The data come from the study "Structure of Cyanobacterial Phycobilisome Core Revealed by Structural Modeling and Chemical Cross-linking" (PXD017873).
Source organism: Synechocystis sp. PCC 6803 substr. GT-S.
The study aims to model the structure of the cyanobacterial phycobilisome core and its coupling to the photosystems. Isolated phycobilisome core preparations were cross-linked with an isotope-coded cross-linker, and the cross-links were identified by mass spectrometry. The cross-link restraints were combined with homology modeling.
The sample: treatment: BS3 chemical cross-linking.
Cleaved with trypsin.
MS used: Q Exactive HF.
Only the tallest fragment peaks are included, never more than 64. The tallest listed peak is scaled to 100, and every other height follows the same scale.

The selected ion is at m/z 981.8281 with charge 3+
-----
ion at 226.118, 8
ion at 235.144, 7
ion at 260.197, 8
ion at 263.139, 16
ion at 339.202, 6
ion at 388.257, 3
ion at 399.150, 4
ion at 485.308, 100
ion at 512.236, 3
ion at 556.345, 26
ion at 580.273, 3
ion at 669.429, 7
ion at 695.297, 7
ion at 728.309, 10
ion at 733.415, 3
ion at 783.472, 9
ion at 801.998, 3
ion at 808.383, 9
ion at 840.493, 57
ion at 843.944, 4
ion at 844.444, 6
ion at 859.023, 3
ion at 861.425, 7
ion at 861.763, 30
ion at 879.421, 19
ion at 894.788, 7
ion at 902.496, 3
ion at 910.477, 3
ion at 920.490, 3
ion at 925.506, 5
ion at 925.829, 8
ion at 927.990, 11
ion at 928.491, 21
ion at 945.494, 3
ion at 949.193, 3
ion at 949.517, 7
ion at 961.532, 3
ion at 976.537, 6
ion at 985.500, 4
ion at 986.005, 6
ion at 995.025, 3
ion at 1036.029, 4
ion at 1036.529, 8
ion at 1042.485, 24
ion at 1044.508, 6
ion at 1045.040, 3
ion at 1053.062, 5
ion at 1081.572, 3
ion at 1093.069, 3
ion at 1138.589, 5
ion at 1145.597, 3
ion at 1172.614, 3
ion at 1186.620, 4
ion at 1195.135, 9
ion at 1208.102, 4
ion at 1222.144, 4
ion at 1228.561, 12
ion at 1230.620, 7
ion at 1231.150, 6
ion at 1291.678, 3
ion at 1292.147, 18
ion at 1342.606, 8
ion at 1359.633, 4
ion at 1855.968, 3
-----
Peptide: VYVPADDLTDPAPATTFAHLDGTTVLSR
Confidence: 90%
Precursor error: -1.3 ppm
Explained intensity: 17%
Backbone bonds with an ion: 8 of 27
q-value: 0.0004
Taxon: Synechocystis sp.
Assigned peaks: 928.491: y18^2 iso1 | 263.139: b2 | 927.990: y18^2 | 1036.529: y20^2 iso1 | 235.144: a2 | 861.425: y25^3 | 986.005: y19^2 iso1 | 844.444: y16^2 iso1 | 1036.029: y20^2 | 843.944: y16^2 | 985.500: y19^2 | 1081.572: y10-NH3 | 733.415: y7 | 961.532: y9